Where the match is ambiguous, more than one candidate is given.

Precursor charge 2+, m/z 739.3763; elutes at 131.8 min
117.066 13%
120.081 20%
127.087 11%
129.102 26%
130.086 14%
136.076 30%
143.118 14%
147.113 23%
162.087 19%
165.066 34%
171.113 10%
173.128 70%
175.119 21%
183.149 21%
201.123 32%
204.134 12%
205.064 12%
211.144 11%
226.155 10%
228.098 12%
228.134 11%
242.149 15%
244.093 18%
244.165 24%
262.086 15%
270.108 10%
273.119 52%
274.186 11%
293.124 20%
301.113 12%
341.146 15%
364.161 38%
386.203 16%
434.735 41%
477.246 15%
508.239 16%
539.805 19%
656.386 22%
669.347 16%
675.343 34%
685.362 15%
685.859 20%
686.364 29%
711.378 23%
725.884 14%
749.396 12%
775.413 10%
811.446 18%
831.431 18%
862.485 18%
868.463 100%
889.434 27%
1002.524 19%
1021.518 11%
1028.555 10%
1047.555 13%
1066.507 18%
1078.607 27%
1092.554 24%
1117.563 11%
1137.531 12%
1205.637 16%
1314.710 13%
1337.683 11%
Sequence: (+57.02)-SQLAM(+15.99)VQTNWVK, 30%
What each peak is: 117.066 = a1, 129.102 = y1-H2O, 130.086 = y1-NH3, 147.113 = y1, 273.119 = b2, 386.203 = b3, 775.413 = y6, 1021.518 = y8, 1028.555 = y9-CH4SO, 1092.554 = y9, 1205.637 = y10

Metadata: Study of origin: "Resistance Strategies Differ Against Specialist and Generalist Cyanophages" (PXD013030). For digestion, trypsin was used. Acquired on Q Exactive with HCD.